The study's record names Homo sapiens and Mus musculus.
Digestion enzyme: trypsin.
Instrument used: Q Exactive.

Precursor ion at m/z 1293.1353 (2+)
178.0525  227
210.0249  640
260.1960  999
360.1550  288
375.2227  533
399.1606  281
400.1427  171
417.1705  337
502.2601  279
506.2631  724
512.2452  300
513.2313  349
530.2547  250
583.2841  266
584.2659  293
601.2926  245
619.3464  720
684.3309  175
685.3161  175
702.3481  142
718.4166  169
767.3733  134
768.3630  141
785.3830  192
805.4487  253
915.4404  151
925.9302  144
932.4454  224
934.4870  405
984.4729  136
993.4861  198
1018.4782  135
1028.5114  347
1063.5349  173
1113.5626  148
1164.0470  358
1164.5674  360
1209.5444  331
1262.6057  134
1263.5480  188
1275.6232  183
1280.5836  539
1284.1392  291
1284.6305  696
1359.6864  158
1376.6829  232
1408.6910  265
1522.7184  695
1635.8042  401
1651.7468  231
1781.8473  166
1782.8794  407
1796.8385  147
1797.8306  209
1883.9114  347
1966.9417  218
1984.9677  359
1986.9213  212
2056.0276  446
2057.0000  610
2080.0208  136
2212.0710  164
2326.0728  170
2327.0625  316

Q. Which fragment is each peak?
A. 260.1960 y2, 375.2227 y3, 506.2631 y4, 619.3464 y5, 718.4166 y6, 805.4487 y7, 934.4870 y8, 1209.5444 y10, 1280.5836 y11, 1408.6910 y12, 1522.7184 y13, 1635.8042 y14, 1782.8794 y15, 1883.9114 y16, 1984.9677 y17, 2056.0276 y18, 1028.5114 y18++, 1113.5626 y20++, 360.1550 b4, 417.1705 b5, 530.2547 b6, 601.2926 b7, 702.3481 b8, 1063.5349 b11, 1651.7468 b16, 1966.9417 b19, 2080.0208 b20, 2326.0728 b22, 1263.5480 y11-NH3, 984.4729 y17-NH3++, 399.1606 b5-H2O, 400.1427 b5-NH3, 512.2452 b6-H2O, 513.2313 b6-NH3, 583.2841 b7-H2O, 584.2659 b7-NH3, 684.3309 b8-H2O, 685.3161 b8-NH3, 785.3830 b9-H2O, 932.4454 b10-H2O, 1359.6864 b14-NH3, 925.9302 b18-NH3++, 502.2601 a6, 1284.1392 precursor-H2O++, 1284.6305 precursor-NH3++, 2327.0625 b22 13C

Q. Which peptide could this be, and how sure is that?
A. SGNTGIATTFINKAC[+57.0215]DESVLMDLK
Confidence: 0.99